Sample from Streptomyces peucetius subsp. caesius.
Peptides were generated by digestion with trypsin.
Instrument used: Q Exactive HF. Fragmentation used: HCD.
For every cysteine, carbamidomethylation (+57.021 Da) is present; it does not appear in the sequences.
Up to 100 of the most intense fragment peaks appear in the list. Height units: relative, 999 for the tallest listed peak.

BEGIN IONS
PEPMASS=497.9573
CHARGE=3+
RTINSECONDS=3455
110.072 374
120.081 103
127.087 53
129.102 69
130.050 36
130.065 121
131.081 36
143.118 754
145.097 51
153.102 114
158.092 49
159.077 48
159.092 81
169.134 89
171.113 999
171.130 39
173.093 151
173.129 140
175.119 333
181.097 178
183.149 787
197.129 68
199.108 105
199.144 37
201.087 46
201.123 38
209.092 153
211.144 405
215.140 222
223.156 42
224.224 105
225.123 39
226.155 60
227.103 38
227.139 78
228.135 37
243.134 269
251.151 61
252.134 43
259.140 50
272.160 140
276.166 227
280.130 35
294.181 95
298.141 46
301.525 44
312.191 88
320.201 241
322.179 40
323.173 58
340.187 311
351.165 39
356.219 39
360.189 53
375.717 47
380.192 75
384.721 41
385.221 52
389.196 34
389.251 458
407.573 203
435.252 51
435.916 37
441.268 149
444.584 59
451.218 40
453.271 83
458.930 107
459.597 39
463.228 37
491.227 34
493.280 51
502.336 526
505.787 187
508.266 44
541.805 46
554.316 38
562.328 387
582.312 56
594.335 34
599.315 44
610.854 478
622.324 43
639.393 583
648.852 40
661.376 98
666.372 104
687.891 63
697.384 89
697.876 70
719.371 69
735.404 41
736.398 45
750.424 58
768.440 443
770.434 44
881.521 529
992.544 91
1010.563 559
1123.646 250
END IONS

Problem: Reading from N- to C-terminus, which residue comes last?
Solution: Arginine, i.e. R.

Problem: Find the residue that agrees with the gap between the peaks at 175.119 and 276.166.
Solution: The distance between the peaks is 101.047, which fits the residue mass of threonine (T), 101.048.

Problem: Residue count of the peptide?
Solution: 13 residues in total.

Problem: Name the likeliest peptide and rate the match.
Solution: VATPLELEHLLTR (prob. 99%)

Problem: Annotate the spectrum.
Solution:
- 110.072: imm. H
- 143.118: a2+
- 145.097: int AT-CO
- 153.102: b2-H2O+
- 158.092: y1-NH3+
- 171.113: b2+
- 173.093: int AT
- 175.119: y1+
- 181.097: int TP-H2O
- 183.149: int PL-CO
- 197.129: int LT-H2O
- 199.108: int TP
- 211.144: int PL
- 215.140: int LT
- 223.156: int HL-CO
- 225.123: int LE-H2O
- 243.134: int LE
- 251.151: int HL
- 259.140: y2-NH3+
- 272.160: b3+
- 276.166: y2+
- 294.181: int TPL-H2O
- 312.191: int TPL
- 320.201: y5++
- 322.179: int PLE-H2O
- 340.187: int PLE
- 356.219: int LEL
- 375.717: y6-H2O++
- 380.192: int LEH
- 384.721: y6++
- 389.251: y3+
- 407.573: y10+++
- 441.268: y7++
- 453.271: int PLEL
- 493.280: int LEHL
- 502.336: y4+
- 505.787: y8++
- 562.328: y9++
- 582.312: int PLELE
- 610.854: y10++
- 639.393: y5+
- 661.376: y11++
- 687.891: y12-H2O++
- 719.371: int PLELEH
- 750.424: y6-H2O+
- 768.440: y6+
- 881.521: y7+
- 992.544: y8-H2O+
- 1010.563: y8+
- 1123.646: y9+